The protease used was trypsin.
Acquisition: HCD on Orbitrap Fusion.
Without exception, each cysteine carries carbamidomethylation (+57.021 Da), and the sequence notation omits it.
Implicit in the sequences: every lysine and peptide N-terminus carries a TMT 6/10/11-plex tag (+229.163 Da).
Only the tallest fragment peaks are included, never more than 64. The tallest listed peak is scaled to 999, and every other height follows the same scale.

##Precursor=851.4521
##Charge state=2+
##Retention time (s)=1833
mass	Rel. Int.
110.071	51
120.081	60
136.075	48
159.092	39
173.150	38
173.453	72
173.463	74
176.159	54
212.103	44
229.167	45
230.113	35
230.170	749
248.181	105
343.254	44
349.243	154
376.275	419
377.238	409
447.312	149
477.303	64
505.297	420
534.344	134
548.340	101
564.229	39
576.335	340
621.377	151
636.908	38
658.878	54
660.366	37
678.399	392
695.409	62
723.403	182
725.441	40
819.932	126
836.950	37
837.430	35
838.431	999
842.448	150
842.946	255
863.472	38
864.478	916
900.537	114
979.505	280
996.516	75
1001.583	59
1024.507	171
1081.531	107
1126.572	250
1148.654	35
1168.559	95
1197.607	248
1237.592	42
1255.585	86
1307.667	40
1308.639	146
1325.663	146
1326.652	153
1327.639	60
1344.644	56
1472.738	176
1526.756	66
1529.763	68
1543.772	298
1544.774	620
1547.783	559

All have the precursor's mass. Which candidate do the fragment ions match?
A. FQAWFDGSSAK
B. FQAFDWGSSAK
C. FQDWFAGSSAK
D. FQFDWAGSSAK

Candidate B: FQAFDWGSSAK.

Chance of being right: 99%
Identified fragments: 376.275 (y1), 447.312 (y2), 534.344 (y3), 621.377 (y4), 678.399 (y5), 864.478 (y6), 979.505 (y7), 1126.572 (y8), 1197.607 (y9), 1325.663 (y10), 377.238 (b1), 505.297 (b2), 576.335 (b3), 723.403 (b4), 838.431 (b5), 1024.507 (b6), 1081.531 (b7), 1168.559 (b8), 1255.585 (b9), 1307.667 (y10-H2O), 1237.592 (b9-H2O), 349.243 (a1), 477.303 (a2), 548.340 (a3), 695.409 (a4), 996.516 (a6), 842.448 (prec-H2O²⁺), 842.946 (prec-NH3²⁺), 120.081 (imm F), 159.092 (imm W), 230.170 (whole tag)